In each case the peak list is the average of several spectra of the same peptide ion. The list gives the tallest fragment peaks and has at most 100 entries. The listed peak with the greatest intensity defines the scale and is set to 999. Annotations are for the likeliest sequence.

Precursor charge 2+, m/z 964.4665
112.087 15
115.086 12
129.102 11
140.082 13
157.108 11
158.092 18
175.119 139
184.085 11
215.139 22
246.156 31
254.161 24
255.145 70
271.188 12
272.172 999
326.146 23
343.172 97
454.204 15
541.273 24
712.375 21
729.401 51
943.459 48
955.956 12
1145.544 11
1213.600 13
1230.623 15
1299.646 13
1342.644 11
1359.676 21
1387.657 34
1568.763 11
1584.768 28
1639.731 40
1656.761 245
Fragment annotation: 112.087 is imm(R-NH3) | 157.108 is y1-H2O | 158.092 is y1-NH3 | 175.119 is y1 | 254.161 is y2-H2O | 255.145 is y2-NH3 | 272.172 is y2 | 326.146 is b3-NH3 | 343.172 is b3 | 454.204 is b4-NH3 | 541.273 is y5 | 712.375 is b6 | 955.956 is precursor-NH3²⁺ | 1359.676 is a12 | 1387.657 is b12 | 1639.731 is b15-NH3 | 1656.761 is b15
Candidate: RADQIQWSAGI[Dioxidation]EPGDPR - 0.90
PTMs: dioxidation on I11
Theoretical neutral mass: 1926.9184 Da
Matched intensity: 85%
Source protein: Isocitrate lyase (aceA, P0A9G6)
Location: 130-146
Species: Escherichia coli

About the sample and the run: Sample species: Escherichia coli. Tandem mass spectra were obtained by HCD.